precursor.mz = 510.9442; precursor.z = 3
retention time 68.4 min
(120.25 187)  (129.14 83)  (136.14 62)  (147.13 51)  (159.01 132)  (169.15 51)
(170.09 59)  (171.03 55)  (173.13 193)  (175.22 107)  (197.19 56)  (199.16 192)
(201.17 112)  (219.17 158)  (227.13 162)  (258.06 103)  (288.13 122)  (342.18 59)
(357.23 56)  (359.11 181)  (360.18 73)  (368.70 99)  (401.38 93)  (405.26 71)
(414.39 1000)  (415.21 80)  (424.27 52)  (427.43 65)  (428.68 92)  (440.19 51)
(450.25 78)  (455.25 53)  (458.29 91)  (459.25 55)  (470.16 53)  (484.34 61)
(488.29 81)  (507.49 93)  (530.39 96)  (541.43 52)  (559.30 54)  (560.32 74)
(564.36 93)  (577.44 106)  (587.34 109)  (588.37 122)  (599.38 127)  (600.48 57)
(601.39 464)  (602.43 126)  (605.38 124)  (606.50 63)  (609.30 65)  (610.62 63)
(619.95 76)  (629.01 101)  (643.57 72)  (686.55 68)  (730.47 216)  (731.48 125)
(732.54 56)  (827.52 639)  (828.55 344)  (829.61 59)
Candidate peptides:
1. VFTGEAVPEAELLR, probability 99%
Chemical formula: C69H111N17O22
Calculated monoisotopic mass: 1529.8090 Da
Precursor error: +1.2 ppm
Bonds covered: 9 of 13
Fragment assignments:
immonium F: 120.25
y1: 175.22
y3 2+: 201.17
a2: 219.17
y2: 288.13
y3: 401.38
b4: 405.26
y7 2+: 414.39
y4: 530.39
b6-H2O: 587.34
y5: 601.39
y5 isotope: 602.43
b6: 605.38
b6 isotope: 606.50
y6: 730.47
y6 isotope: 731.48
y7: 827.52
y7 isotope: 828.55

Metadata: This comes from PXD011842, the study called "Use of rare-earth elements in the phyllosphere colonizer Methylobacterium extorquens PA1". Sample source (organism): Methylorubrum extorquens PA1. Sample conditions: strain: PA1; material: bacterial cells. The protein sample was treated with trypsin for digestion. The fragmentation method was HCD, and the measurements were made on Orbitrap Fusion. Fragment masses are of low resolution, good to about 0.5 m/z.